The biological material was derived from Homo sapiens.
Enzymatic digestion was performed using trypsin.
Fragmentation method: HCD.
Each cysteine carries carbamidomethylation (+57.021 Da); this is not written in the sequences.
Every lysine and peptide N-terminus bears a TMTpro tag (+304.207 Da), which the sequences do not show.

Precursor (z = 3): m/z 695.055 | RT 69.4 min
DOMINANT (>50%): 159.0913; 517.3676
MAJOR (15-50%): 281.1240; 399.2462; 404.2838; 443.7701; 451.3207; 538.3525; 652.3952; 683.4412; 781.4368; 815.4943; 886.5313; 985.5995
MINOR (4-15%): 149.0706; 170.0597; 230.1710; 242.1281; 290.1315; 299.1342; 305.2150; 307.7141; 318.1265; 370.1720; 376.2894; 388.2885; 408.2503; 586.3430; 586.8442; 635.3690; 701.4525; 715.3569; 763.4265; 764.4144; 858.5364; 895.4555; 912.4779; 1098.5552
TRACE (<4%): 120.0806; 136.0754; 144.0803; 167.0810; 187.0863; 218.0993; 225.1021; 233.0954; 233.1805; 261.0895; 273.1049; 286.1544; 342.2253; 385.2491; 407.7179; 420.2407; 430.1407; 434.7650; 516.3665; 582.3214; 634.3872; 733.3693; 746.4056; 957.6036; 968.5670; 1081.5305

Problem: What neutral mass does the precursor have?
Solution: (m/z − 1.00728) × 3 = 2082.143 Da.

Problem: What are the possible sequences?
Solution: {"VLPSNAVWMENSK": 0.99}

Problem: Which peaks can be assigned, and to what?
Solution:
immonium W	159.0913
internal-ME-CO	233.0954
internal-ME	261.0895
internal-PSN-H2O	281.1240
internal-VW	286.1544
internal-WM-CO	290.1315
internal-PSN	299.1342
tag ion	305.2150
internal-WM	318.1265
internal-PSNA	370.1720
a1	376.2894
b1	404.2838
y1	451.3207
b2	517.3676
y2	538.3525
y3-H2O	634.3872
y3-NH3	635.3690
y3	652.3952
b4-H2O	683.4412
b4	701.4525
y4-H2O	763.4265
y4-NH3	764.4144
y4	781.4368
b5	815.4943
a6	858.5364
b6	886.5313
y5-NH3	895.4555
y5	912.4779
a7	957.6036
b7-NH3	968.5670
b7	985.5995
y6-NH3	1081.5305
y6	1098.5552

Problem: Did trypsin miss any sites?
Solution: Zero missed sites.